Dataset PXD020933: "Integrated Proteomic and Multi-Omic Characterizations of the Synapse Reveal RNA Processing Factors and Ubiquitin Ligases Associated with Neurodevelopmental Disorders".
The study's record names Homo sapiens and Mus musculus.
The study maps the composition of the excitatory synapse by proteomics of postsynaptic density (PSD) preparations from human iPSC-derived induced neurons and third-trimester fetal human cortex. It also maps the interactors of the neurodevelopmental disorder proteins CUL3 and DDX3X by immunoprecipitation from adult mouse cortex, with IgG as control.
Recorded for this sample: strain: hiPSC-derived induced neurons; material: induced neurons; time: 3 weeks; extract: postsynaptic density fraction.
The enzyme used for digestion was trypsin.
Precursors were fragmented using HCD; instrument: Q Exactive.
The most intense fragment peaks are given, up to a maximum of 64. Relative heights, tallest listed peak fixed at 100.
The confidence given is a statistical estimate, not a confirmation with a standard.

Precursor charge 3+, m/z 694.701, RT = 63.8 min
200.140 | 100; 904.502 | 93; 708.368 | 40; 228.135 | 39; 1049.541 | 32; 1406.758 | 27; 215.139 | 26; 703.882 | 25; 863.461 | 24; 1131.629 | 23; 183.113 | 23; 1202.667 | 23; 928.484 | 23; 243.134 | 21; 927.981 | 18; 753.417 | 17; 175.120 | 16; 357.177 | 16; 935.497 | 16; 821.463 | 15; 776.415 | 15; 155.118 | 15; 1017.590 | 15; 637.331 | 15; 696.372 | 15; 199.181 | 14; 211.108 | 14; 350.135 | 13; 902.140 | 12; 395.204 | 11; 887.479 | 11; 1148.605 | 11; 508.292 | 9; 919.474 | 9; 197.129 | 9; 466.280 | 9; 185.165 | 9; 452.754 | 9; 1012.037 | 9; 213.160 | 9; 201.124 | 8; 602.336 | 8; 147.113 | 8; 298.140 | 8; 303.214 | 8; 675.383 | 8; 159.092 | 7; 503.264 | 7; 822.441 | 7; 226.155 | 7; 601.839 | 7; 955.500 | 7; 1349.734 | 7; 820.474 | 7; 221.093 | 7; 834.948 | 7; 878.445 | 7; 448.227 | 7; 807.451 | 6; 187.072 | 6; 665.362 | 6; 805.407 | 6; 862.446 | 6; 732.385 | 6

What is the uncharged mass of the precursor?
The neutral mass is 2081.081 Da, from (m/z − 1.00728) × 3.

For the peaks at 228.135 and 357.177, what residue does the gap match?
The gap equals 129.042 and corresponds to glutamate (E), which has a residue mass of 129.043.

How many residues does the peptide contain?
A total of 18 residues.

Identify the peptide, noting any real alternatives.
NLEGYVGFANLPNQVYRK (high)

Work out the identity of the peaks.
mz,ion
200.14,a(2)
904.50,y(7)
228.14,b(2)
1406.76,y(12)
215.14,LE-CO internal
703.88,y(12)++
863.46,y(15)++
1131.63,y(9)
1202.67,y(10)
928.48,y(16)++ isotope
243.13,LE internal
927.98,y(16)++
753.42,y(13)++
357.18,b(3)
1017.59,y(8)
211.11,b(2)-NH3
350.14,EGY internal
887.48,y(7)-NH3
919.47,y(16)-NH3++
466.28,y(3)
452.75,y(7)++
602.34,y(10)++ isotope
147.11,y(1)
303.21,y(2)
601.84,y(10)++
1349.73,y(11)
221.09,GY internal
834.95,y(14)++
807.45,y(6)
187.07,EG internal

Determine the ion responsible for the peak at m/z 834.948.
The identity of the m/z 834.948 peak is y(14)++: the last 14 residues (YVGFANLPNQVYRK), charge 2+.

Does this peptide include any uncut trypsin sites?
The missed-cleavage count is 1, with no cut after R17.